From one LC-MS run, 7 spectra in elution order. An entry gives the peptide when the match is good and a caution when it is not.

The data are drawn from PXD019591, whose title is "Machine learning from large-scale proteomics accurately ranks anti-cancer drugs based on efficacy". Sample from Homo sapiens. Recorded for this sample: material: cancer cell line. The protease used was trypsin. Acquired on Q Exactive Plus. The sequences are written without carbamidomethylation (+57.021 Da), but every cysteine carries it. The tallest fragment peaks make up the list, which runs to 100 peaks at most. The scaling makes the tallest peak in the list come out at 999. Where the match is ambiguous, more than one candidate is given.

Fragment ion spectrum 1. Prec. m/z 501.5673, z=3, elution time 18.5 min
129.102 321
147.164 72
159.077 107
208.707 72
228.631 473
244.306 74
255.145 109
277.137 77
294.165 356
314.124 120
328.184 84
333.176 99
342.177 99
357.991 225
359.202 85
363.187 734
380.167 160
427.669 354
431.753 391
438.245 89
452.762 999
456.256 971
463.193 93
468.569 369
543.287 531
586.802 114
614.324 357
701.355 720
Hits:
- RHS[+79.9663]PSRSASPSPR as its M+1 isotope: 85%
Matched intensity: 58%
Fragment matches: y3 +SPR = 359.202, y4 +P = 456.256, y4^2 = 228.631, y5 +S = 543.287, y6 +A = 614.324, y7 +S = 701.355, b2 +RH = 294.165, y2-17 = 255.145, y3-17 = 342.177, y4-18 = 438.245, b2-17 = 277.137, b3-98 = 363.187, b5-18^2 = 314.124, internal SA = 159.077

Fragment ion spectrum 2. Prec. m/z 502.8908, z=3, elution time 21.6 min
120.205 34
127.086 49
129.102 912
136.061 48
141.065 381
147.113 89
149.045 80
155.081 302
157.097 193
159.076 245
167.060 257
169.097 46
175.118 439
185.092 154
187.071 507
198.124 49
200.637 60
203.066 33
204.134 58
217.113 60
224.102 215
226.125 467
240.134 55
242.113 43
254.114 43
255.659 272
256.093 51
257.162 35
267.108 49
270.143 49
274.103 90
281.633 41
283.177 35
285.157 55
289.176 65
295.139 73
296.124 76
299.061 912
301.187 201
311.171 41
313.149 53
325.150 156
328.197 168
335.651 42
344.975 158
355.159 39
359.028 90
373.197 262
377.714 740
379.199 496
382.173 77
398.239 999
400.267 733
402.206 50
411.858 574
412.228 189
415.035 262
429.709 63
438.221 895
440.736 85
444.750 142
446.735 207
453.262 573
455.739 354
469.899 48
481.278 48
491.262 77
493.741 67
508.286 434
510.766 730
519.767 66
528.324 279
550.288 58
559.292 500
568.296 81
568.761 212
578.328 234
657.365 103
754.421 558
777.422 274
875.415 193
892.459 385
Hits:
- ADSPGASS[+79.9663]PEQPKR: 90%
- ADSPGAS[+79.9663]SPEQPKR: 10%
Positional isomers that this scan does not fully resolve.
Matched intensity: 31%
Fragment matches for the first candidate: y1 +R = 175.118, y3 +PK = 400.267, y3^2 = 200.637, y4 +Q = 528.324, y5 +E = 657.365, y6 +P = 754.421, y6^2 = 377.714, y10^2 = 568.761, y11^3 +P = 411.858, b2 +AD = 187.071, b3 +S = 274.103, y7-98^2 = 412.228, y8-98^2 = 455.739, y9-98^2 = 491.262, y10-98^2 = 519.767, y11-98^2 = 568.296, b3-18 = 256.093, a2 = 159.076, internal SPG-18 = 224.102, internal SPG = 242.113, internal SPGA = 313.149, internal PEQ = 355.159

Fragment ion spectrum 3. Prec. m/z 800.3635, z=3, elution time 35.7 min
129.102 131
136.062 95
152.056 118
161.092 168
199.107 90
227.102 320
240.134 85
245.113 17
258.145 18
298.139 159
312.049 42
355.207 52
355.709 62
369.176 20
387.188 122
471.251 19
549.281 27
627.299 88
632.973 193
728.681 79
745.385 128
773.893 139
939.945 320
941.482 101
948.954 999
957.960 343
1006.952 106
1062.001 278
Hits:
- KEKPELSEPSHLNGPS[+79.9663]SDPEAA: 50%
- KEKPELSEPSHLNGPSS[+79.9663]DPEAA: 35%
Positional isomers that this scan does not fully resolve.
Fragment matches for the first candidate: y2 +AA = 161.092, y4 +PE = 387.188, b2 +KE = 258.145, b8 = 941.482, b8^2 = 471.251, b13^2 = 745.385, b14^2 +G = 773.893, b18^2 = 1006.952, y4-18 = 369.176, b2-18 = 240.134, b18-98^2 = 957.960, internal PEA = 298.139, internal PSHLN = 549.281

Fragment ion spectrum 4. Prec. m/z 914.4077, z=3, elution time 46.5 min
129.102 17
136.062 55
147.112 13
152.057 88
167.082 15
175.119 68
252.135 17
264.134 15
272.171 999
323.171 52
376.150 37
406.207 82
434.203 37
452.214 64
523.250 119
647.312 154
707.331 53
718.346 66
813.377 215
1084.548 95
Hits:
- PGPAEAPSPTASPSGDAS[+79.9663]PPATAPYDPR: 45%
- PGPAEAPSPTAS[+79.9663]PSGDASPPATAPYDPR: 30%
- PGPAEAPSPTASPS[+79.9663]GDASPPATAPYDPR: 5%
Positional isomers that this scan does not fully resolve.
Fragment matches for the first candidate: y1 +R = 175.119, y2 +P = 272.171, y5 +PYD = 647.312, y6 +A = 718.346, y10 = 1084.548, b3 +PGP = 252.135, b4 +A = 323.171, b5 +E = 452.214, b6 +A = 523.250, b8 +PS = 707.331, b5-18 = 434.203, internal PYD = 376.150

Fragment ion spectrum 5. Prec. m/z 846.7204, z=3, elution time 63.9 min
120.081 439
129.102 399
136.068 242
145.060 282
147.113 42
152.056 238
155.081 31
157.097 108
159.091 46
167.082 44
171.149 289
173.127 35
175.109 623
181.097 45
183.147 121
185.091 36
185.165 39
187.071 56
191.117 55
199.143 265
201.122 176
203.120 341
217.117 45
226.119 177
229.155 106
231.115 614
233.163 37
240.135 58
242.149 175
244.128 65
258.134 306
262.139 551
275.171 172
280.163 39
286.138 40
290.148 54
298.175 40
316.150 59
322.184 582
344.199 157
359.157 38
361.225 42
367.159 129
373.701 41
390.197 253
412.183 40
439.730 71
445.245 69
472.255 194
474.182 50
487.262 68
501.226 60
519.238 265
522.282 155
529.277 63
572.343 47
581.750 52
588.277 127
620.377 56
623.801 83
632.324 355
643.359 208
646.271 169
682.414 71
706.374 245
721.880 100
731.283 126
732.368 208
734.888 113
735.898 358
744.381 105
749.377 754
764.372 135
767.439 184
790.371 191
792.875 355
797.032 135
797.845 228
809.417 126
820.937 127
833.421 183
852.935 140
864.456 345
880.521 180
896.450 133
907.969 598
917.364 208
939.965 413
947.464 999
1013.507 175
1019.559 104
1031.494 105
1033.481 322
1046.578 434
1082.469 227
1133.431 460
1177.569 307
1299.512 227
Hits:
- DKDDQEWESPS[+79.9663]PPKPTVFISGV: 70%
- DKDDQEWESPSPPKPT[+79.9663]VFISGV: 20%
- DKDDQEWES[+79.9663]PSPPKPTVFISGV: 10%
Positional isomers that this scan does not fully resolve.
Fragment matches for the first candidate: y2 +GV = 175.109, y3 +S = 262.139, y5 +FI = 522.282, b2 +DK = 244.128, b3 +D = 359.157, b4 +D = 474.182, b6 +QE = 731.283, b7 +W = 917.364, b9 +ES = 1133.431, b18^2 = 1082.469, y2-18 = 157.097, b2-18 = 226.119, b11-98 = 1299.512, b18-98^2 = 1033.481, immonium F = 120.081, immonium W = 159.091

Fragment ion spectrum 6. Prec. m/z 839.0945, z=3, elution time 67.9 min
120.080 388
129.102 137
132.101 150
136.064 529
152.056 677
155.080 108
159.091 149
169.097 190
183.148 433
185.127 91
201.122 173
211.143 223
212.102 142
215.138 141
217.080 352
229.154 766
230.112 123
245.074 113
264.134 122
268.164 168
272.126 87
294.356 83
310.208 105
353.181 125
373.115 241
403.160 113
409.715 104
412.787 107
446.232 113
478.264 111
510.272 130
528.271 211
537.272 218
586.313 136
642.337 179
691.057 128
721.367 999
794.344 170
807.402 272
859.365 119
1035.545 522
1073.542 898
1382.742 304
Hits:
- RPQQPNPPSAPLVPGLLDQS[+79.9663]NPL: 90%
Matched intensity: 52%
Fragment matches: y1 +L = 132.101, y2 +P = 229.154, b4 = 510.272, b6 +PN = 721.367, b7^2 +P = 409.715, b10 +PSA = 1073.542, b10^2 = 537.272, b12^2 +PL = 642.337, b13 +V = 1382.742, y2-18 = 211.143, y10-98 = 1035.545, b10-18^2 = 528.271, internal PG = 155.080, internal AP = 169.097, internal PN = 212.102, internal PGL = 268.164, internal PLV = 310.208, internal PPSA = 353.181

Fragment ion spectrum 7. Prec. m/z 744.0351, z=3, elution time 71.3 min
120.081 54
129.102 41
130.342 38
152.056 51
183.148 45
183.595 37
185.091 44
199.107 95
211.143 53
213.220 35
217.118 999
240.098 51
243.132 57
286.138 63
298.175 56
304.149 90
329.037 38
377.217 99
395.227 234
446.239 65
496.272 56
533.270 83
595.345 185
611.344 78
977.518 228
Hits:
- TPSPLVLEGTIEQSS[+79.9663]PPLSPT: 65%
- TPSPLVLEGTIEQS[+79.9663]SPPLSPT: 15%
- TPSPLVLEGT[+79.9663]IEQSSPPLSPT: 10%
Positional isomers that this scan does not fully resolve.
Fragment matches for the first candidate: y2 +PT = 217.118, y3 +S = 304.149, y6 +PPL = 611.344, b2 +TP = 199.107, b3 +S = 286.138, b5 +PL = 496.272, b6 +V = 595.345, b10-18 = 977.518, internal PL-28 = 183.148, internal PS = 185.091, internal PL = 211.143, internal LE = 243.132, internal SPL = 298.175, internal PSPL = 395.227